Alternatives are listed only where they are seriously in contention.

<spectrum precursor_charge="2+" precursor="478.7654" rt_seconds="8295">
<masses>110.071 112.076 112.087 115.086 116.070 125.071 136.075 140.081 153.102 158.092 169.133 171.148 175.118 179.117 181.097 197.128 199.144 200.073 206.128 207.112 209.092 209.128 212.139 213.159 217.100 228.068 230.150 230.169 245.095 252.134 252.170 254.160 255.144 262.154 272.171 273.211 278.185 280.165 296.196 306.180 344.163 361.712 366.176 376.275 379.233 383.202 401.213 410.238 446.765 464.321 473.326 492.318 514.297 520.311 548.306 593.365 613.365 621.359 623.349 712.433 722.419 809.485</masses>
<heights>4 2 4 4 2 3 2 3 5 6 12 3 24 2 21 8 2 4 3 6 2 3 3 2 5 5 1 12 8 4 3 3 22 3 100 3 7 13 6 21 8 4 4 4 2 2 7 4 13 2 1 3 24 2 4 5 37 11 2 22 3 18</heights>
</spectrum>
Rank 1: M(ox)PVVIEPR (99%)
Mods: oxidation on M1
Precursor mass error: +0.2 ppm
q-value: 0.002
Precursor neutral mass: 955.516 Da
What each peak is: 112.087 imm R-17, 158.092 y1-17, 169.133 int(PV-28), 171.148 int(VV-28), 175.118 y1, 181.097 b2-64, 197.128 int(PV), 199.144 int(VV), 213.159 int(VI), 217.100 a2, 245.095 b2, 254.160 y2-18, 255.144 y2-17, 272.171 y2, 280.165 b3-64, 296.196 int(PVV), 344.163 b3, 379.233 b4-64, 383.202 y3-18, 401.213 y3, 446.765 precursor-64(2+), 492.318 b5-64, 514.297 y4, 613.365 y5, 621.359 b6-64, 712.433 y6, 809.485 y7

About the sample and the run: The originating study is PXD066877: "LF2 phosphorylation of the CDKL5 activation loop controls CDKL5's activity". Derived from Chlamydomonas reinhardtii. The study asks how the kinase CDKL5 (LF5) is activated by LF2 and how its loss changes cilia in Chlamydomonas. Purified flagella from wild type and lf5 mutant cells, along with CDKL5 mutant and rescued strains, were compared by TMT-labelled proteomics and phosphoproteomics. Each run holds a TMT mix of several strains. The sample: method: TMT 6-plex, Q Exactive Plus. Proteolysis: trypsin. Spectra were acquired by HCD fragmentation.